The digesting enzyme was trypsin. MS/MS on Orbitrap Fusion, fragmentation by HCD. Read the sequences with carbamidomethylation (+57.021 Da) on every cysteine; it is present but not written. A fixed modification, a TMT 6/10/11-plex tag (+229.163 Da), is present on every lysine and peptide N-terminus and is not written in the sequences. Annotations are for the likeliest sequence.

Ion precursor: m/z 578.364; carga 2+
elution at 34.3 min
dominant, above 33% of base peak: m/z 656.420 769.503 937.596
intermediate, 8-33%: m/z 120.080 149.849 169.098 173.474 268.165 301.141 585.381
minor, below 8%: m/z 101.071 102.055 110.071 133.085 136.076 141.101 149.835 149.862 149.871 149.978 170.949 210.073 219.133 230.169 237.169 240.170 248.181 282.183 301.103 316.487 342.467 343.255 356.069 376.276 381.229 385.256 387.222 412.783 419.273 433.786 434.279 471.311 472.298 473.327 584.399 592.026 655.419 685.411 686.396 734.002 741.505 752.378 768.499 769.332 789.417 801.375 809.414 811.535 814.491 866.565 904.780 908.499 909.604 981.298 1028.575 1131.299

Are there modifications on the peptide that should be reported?
No.

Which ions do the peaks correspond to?
mz,ion
219.133,y2
387.222,y4
343.255,b1
472.298,b2
585.381,b3
656.420,b4
769.503,b5
937.596,b7
102.055,y1-H2O
741.505,a5
909.604,a7
141.101,int(PA-CO)
169.098,int(PA)
268.165,int(PAV)
282.183,int(ALP)
230.169,intact tag

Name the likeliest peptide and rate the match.
LELALPAVT, probability 99%

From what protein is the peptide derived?
Uncharacterized protein (CHLRE_18g750047v5, A0A2K3CNK7), residues 2648 to 2656; number of other genes with the same peptide: 1.

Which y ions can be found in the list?
y2 and y4.